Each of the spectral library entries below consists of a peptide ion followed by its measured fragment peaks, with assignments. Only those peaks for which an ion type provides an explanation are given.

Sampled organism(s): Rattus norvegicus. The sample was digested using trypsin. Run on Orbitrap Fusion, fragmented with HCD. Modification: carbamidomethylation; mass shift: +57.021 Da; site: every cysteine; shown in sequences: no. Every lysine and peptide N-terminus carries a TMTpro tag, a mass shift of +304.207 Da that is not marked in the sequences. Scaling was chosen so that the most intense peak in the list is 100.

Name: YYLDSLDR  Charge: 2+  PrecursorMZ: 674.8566
136.076 6 imm(Y)
158.092 8 y1-NH3
175.119 88 y1
273.119 16 y2-NH3
290.146 4 y2
298.139 3 internal LDS-H2O
305.214 12 intact tag
316.150 4 internal LDS
386.203 3 y3-NH3
392.181 5 internal YLD
403.230 4 y3
440.282 8 a1
468.277 19 b1
472.251 6 y4-H2O
473.235 4 y4-NH3
490.262 100 y4
588.261 4 y5-NH3
603.345 4 a2
605.288 6 y5
631.340 19 b2
718.371 4 y6
744.424 7 b3
859.451 20 b4
881.435 6 y7
928.472 5 b5-H2O
946.483 7 b5
Confidence in the match: 99%

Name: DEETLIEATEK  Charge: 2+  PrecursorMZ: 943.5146
305.214 47 intact tag
420.241 56 b1
451.320 96 y1
521.289 9 a2
549.284 25 b2
562.352 6 y2-H2O
580.362 28 y2
650.331 13 a3
678.326 52 b3
681.410 55 y3
751.379 12 a4
752.447 56 y4
761.362 12 b4-H2O
779.374 69 b4
863.479 6 y5-H2O
864.463 13 y5-NH3
874.447 26 b5-H2O
881.490 50 y5
892.458 100 b5
934.511 15 parent-H2O 2+
977.545 7 y6-NH3
994.573 27 y6
1005.542 59 b6
1107.658 15 y7
1134.584 50 b7
1205.621 22 b8
1208.707 15 y8
1288.660 7 b9-H2O
1306.667 9 b9
1435.713 6 b10
Confidence in the match: 99%

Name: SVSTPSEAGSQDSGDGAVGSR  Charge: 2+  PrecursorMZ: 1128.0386
158.092 2 y1-NH3
175.119 6 y1
262.151 2 y2
302.145 3 y3-NH3
305.214 5 intact tag
319.172 5 y3
392.246 19 b1
418.239 2 y4
463.320 6 a2
491.314 11 b2
528.288 3 y6-H2O
546.299 100 y6
560.335 3 b3-H2O
578.346 15 b3
643.314 7 y7-H2O
651.397 3 a4
661.325 4 y7
661.384 8 b4-H2O
679.393 15 b4
805.379 23 y9
863.477 3 b6
920.403 3 y10
992.522 5 b7
1063.560 3 b8
1119.031 3 parent-H2O 2+
1263.553 4 y14
1450.696 2 b12
1576.682 5 y17
1709.780 3 b15
1764.756 3 y19
Confidence in the match: 99%

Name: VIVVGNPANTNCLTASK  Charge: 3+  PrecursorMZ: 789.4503
141.102 8 internal PA-CO
169.097 7 internal PA
212.103 14 internal NP
216.098 16 internal NT
271.140 9 internal VGN
283.140 18 internal NPA
305.214 53 intact tag
376.288 22 a1
404.283 62 b1
451.320 100 y1
517.366 69 b2
538.352 74 y2
588.440 7 a3
609.388 48 y3
616.435 92 b3
710.436 48 y4
715.503 41 b4
772.524 32 b5
823.519 13 y5
858.571 12 a6
886.567 77 b6
983.552 10 y6
1054.657 11 b8
Confidence in the match: 99%

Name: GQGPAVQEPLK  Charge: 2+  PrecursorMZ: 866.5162
226.118 4 internal GPA
258.108 2 internal QE
305.214 22 intact tag
334.240 2 a1
362.236 25 b1
396.224 3 internal PAVQ
451.320 57 y1
462.299 13 a2
490.294 36 b2
519.320 3 a3
525.266 2 internal PAVQE
547.316 32 b3
564.404 6 y2
643.445 3 y3-H2O
644.368 3 b4
661.456 100 y3
687.410 16 a5
697.395 2 b5-H2O
715.405 36 b5
772.488 11 y4-H2O
786.479 11 a6
790.499 15 y4
814.474 36 b6
857.509 3 parent-H2O 2+
858.005 4 parent-NH3 2+
900.546 5 y5-H2O
901.531 10 y5-NH3
914.537 3 a7
918.557 15 y5
942.532 27 b7
1017.625 8 y6
1043.579 7 a8
1054.548 4 b8-NH3
1071.574 37 b8
1185.716 6 y8
1242.737 7 y9
1281.710 7 b10
Confidence in the match: 99%

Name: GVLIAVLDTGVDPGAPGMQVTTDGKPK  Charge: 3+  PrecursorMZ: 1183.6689
155.081 19 internal PG
213.087 6 internal DP
226.118 10 internal PGA
270.108 10 internal DPG
286.122 9 internal PGM
305.214 30 intact tag
362.236 23 b1
373.172 8 internal DTGV
414.180 24 internal PGMQ
433.309 14 a2
451.320 19 y1
461.304 52 b2
513.249 10 internal PGMQV
519.351 31 y4 2+
546.393 9 a3
548.372 100 y2
574.388 79 b3
627.389 7 y6 2+
659.477 11 a4
677.912 6 y7 2+
687.472 75 b4
758.509 86 b5
857.577 64 b6
934.033 31 y12 2+
934.534 43 y12 2+ M+1
970.661 20 b7
1037.695 24 y4
1046.588 16 y15 2+
1085.687 20 b8
1152.721 6 y5
1253.770 9 y6
1342.823 6 b11
1354.816 10 y7
1355.818 10 y7 M+1
1457.851 14 b12
1458.853 16 b12 M+1
Confidence in the match: 90%